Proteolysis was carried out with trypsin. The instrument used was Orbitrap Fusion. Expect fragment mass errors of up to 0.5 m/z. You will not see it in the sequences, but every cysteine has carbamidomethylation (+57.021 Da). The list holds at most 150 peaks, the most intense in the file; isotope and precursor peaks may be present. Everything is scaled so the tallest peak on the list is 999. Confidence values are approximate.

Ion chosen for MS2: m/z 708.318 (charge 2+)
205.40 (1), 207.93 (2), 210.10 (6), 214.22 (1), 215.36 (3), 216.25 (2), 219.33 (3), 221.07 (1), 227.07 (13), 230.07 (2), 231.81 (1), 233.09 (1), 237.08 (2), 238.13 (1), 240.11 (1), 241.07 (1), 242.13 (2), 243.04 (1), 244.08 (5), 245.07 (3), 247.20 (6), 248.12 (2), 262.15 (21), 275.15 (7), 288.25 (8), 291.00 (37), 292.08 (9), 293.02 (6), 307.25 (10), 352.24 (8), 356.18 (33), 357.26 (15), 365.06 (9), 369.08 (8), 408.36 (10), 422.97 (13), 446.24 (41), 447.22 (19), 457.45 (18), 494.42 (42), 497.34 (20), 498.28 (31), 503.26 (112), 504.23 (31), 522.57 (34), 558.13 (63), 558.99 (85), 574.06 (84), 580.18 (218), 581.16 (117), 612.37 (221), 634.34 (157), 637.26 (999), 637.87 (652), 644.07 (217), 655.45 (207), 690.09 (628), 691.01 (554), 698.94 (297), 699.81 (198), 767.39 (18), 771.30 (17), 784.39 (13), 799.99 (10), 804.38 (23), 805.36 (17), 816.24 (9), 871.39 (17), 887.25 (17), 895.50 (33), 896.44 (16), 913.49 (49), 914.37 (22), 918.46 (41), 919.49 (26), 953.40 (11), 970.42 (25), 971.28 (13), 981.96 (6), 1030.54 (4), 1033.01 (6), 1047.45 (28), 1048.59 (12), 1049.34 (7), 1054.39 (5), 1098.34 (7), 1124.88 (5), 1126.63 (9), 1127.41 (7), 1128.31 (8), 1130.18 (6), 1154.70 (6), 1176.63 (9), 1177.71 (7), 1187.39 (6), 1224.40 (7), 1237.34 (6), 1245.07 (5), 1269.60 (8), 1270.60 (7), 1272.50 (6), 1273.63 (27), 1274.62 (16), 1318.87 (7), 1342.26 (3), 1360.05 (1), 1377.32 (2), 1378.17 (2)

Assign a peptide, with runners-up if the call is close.
- AAPEENATEGPSDK	0.99

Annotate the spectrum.
637.26 (y12++) | 612.37 (b6+) | 503.26 (y5+) | 913.49 (b9+) | 446.24 (y4+) | 918.46 (y9+) | 895.50 (b9-H2O+) | 504.23 (y5+ isotope) | 498.28 (b5+) | 1047.45 (y10+) | 1273.63 (y12+) | 919.49 (y9+ isotope) | 970.42 (b10+) | 804.38 (y8+) | 914.37 (b9+ isotope) | 262.15 (y2+) | 1274.62 (y12+ isotope) | 971.28 (b10+ isotope) | 1048.59 (y10+ isotope)

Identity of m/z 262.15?
The ion y2+ accounts for m/z 262.15: the last 2 residues (DK), charge 1+.

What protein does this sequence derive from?
Transcription regulatory protein SNF12 (SNF12, P53628), residues 204 to 217.

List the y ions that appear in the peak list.
y2, y4, y5, y8, y9, y10 and y12.